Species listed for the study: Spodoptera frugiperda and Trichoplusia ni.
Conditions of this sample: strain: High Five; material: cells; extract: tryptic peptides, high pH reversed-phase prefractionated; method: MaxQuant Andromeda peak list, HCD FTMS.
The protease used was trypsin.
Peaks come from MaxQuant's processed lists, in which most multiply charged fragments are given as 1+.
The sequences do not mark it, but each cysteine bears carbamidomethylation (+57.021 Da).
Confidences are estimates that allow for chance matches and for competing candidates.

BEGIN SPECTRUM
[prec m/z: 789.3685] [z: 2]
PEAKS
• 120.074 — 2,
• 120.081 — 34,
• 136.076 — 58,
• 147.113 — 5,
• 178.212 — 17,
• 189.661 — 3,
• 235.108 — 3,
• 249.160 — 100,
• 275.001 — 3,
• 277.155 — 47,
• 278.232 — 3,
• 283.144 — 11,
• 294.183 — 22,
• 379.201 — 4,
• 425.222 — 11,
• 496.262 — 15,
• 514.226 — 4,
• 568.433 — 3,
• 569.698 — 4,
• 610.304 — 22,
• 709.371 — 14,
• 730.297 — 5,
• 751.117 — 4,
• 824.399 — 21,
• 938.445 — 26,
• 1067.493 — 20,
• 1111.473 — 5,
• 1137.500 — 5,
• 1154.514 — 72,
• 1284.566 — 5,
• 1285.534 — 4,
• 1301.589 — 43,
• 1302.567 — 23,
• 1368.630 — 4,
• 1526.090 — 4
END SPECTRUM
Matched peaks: y1 +K (147.113) | y2 +F (294.183) | y3 +M (425.222) | y4 +A (496.262) | y5 +N (610.304) | y6 +V (709.371) | y7 +D (824.399) | y8 +N (938.445) | y9 +E (1067.493) | y10 +S (1154.514) | y11 +F (1301.589) | b2 +LY (277.155) | b11 (1284.566) | y10-NH3 (1137.500) | a2 (249.160) | int FS (235.108) | imm. F (120.081) | imm. Y (136.076)
Rank 1: LYFSENDVNAMFK
ID confidence: 99%
Elemental formula: C72H104N16O22S | Monoisotopic mass: 1576.7232 Da | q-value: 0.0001 | Neutral mass: 1576.722 Da